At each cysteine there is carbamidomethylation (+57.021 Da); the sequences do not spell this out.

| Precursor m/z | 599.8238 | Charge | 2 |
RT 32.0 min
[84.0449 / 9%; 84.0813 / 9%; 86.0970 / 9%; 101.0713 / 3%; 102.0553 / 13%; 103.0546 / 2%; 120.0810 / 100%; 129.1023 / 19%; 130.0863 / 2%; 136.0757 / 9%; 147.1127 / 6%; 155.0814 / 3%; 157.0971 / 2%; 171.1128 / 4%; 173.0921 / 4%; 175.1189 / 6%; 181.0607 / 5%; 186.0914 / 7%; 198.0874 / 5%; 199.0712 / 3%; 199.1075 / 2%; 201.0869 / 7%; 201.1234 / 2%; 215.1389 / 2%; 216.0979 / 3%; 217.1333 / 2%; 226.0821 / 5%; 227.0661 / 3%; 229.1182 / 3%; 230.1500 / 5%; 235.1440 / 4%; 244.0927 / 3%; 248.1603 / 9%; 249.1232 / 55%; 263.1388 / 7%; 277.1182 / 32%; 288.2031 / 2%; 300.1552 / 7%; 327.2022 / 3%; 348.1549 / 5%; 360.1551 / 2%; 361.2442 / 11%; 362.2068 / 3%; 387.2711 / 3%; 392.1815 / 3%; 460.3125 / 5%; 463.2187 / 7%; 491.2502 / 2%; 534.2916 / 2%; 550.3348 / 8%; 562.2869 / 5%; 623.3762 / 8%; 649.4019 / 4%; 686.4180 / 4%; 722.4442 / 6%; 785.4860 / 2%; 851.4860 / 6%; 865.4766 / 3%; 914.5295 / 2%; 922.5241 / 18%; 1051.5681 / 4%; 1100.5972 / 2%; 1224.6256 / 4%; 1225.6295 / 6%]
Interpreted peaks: 84.0449 -> Imm-E-H2O, 84.0813 -> Imm-K-NH3, 86.0970 -> Imm-L/I, 102.0553 -> Imm-E, 120.0810 -> Imm-F, 129.1023 -> y1-H2O, 130.0863 -> y1-NH3, 136.0757 -> Imm-Y, 147.1127 -> y1, 173.0921 -> internal-EA-CO, 201.0869 -> internal-EA, 201.1234 -> internal-EV-CO, 215.1389 -> internal-LT, 229.1182 -> internal-EV, 230.1500 -> y2-H2O, 235.1440 -> internal-VY-CO, 248.1603 -> y2, 249.1232 -> a2, 263.1388 -> internal-VY, 277.1182 -> b2, 300.1552 -> internal-AEV, 348.1549 -> b3, 361.2442 -> y3, 362.2068 -> internal-VYV, 392.1815 -> internal-EVY, 460.3125 -> y4, 463.2187 -> internal-AEVY, 491.2502 -> internal-EVYV, 623.3762 -> y5, 722.4442 -> y6, 851.4860 -> y7, 922.5241 -> y8, 1051.5681 -> y9
Ranking:
  FEAEVYVLTK - 0.99
Modified residues: none
Elemental formula: C57H87N11O17
Protein: Elongation factor Tu (tuf, A0A1H3D2Z4)
Species: Tepidimicrobium xylanilyticum
Apparently also in the isolation window: VGEEVEIVGLR/2 at m/z 600.34, with 157.0971 -> b2, 175.1189 -> y1, 288.2031 -> y2, 686.4180 -> y6, 785.4860 -> y7, 914.5295 -> y8, 1100.5972 -> y10

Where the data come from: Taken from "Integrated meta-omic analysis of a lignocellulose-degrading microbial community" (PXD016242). Digestion enzyme: trypsin. Peptides were fragmented with HCD and the spectra were recorded on Q Exactive.